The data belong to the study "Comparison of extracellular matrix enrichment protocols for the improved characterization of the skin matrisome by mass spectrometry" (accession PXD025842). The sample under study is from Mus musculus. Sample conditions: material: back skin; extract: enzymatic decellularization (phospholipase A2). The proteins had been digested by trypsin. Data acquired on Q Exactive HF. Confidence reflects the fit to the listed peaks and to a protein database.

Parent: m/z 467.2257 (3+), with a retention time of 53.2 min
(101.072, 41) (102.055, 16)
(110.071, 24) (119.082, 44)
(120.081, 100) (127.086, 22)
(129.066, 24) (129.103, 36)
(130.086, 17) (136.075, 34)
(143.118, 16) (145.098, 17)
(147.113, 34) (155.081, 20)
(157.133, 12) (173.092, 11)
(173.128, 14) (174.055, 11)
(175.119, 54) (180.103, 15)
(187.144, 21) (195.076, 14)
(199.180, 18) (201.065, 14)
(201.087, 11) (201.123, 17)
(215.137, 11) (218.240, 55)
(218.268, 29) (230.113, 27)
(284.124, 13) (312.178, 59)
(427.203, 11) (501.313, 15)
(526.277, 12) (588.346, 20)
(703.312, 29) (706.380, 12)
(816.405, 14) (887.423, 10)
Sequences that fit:
* TQGPEALFEDHR - secure
PTMs: none | Formula: C60H90N18O21 | Monoisotopic mass: 1398.6528 Da | Mass error: +1.8 ppm | Explained intensity: 41% | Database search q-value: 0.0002 | Protein's organism: Mus musculus | Observed mass: 1398.655 Da | Order not shown by the fragments: T1-Q2, G3-E5, F8-E9
Ion assignments:
mz,ion
101.072,immonium Q
102.055,immonium E
110.071,immonium H
120.081,immonium F
175.119,y1
230.113,b2
284.124,int. GPE
312.178,y2
427.203,y3
703.312,y5
816.405,y6
887.423,y7